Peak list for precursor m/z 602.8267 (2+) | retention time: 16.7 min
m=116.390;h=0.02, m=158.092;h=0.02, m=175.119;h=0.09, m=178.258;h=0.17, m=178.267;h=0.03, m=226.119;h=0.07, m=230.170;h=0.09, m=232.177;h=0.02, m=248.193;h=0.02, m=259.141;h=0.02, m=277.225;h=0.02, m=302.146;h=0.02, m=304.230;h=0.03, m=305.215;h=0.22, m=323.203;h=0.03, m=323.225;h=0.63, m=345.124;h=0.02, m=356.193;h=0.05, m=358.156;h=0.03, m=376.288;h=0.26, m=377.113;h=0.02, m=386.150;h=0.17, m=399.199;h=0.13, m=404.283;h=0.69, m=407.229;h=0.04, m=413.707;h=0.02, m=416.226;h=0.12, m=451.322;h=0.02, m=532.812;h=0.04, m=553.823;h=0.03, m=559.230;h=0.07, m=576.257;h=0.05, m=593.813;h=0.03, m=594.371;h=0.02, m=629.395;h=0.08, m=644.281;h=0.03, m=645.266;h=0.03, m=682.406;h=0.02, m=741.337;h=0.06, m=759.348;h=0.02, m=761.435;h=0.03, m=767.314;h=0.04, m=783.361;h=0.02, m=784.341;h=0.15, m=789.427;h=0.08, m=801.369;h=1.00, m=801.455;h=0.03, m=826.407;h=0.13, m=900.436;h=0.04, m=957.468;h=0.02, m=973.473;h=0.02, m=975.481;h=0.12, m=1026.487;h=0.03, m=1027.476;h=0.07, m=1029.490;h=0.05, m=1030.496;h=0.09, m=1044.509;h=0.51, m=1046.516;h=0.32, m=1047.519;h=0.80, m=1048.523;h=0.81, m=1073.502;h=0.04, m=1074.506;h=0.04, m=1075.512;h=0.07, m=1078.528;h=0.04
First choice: [+304.2071]-VPQC[+57.0215]PSGR (95%)
Modifications: a TMTpro tag on the N-terminus and carbamidomethylation on C4 | Calculated mass: 1203.6355 Da | Precursor error: +2.8 ppm | Bonds covered: 4 of 7 | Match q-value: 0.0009 | Measured neutral mass: 1203.639 Da | Order not fixed by the main ion series: P2-Q3, P5-G7
Peaks accounted for: 801.369: y7; 404.283: b1; 376.288: a1; 305.215: intact tag; 386.150: PQC[+57.0215] internal; 784.341: y7-NH3; 399.199: y4-NH3; 416.226: y4; 175.119: y1; 629.395: b3; 789.427: b4; 559.230: y5-NH3; 576.257: y5; 761.435: a4; 783.361: y7-H2O; 345.124: C[+57.0215]PS internal; 158.092: y1-NH3; 302.146: y3-NH3

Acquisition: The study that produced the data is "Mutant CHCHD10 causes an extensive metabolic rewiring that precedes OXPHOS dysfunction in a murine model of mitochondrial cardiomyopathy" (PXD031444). The sample under study is from Mus musculus. Sample details: material: heart. The sample was digested using trypsin. Spectra were recorded on Orbitrap Fusion Lumos using HCD fragmentation.